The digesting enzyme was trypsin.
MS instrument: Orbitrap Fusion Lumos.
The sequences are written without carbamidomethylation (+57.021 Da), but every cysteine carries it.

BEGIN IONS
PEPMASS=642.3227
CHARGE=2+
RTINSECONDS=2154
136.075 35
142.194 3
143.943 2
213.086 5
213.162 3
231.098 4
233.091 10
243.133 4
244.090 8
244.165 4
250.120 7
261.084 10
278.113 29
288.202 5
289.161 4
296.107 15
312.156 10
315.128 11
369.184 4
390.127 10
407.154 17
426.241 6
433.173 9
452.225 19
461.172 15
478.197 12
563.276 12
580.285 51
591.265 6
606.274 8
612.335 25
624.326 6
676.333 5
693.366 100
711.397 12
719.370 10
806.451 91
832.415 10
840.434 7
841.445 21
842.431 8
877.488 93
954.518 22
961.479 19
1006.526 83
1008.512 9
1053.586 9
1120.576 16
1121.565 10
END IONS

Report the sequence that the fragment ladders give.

A neutral mass of 1282.631 Da follows from the precursor at m/z 642.3227 with charge 2+.

y-ion ladder, read starting at the C-terminus, from H2O plus a proton (19.018):
y2 289.161: +270.143 = a gap that could be N + R
y3 452.225: +163.064 = Y
y4 580.285: +128.060 = Q
y5 693.366: +113.081 = L/I
y6 806.451: +113.085 = L/I
y7 877.488: +71.037 = A
y8 1006.526: +129.038 = E
y9 1120.576: +114.050 = N
Gap from the last y ion to MH+: 163.06 = Y

The b series goes from the N-terminus, and its starting value is a proton (1.007):
b2 278.113: +277.106 = a gap that could be N + Y
b3 407.154: +129.041 = E
b4 478.197: +71.043 = A
b? 832.415: +354.218 = an unread stretch
Step from the last b ion to MH+ less water: 433.21 = an unread stretch

Together the steps give YNEALLQY[270.143 Da], with each open stretch written as its mass. L stands for leucine or isoleucine, which have the same mass.

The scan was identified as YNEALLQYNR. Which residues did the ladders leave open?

The gap of 270.143 is NR, calculated 270.144.
Calculated mass 1282.631 Da; observed 1282.631 Da.

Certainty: almost certain, 99%
Peak identities: 289.161 = y2, 452.225 = y3, 580.285 = y4, 693.366 = y5, 806.451 = y6, 877.488 = y7, 1006.526 = y8, 1120.576 = y9, 278.113 = b2, 407.154 = b3, 478.197 = b4, 832.415 = b7, 676.333 = y5-17, 261.084 = b2-17, 390.127 = b3-17, 461.172 = b4-17, 250.120 = a2, 244.090 = int(NE), 315.128 = int(NEA), 136.075 = Imm-Y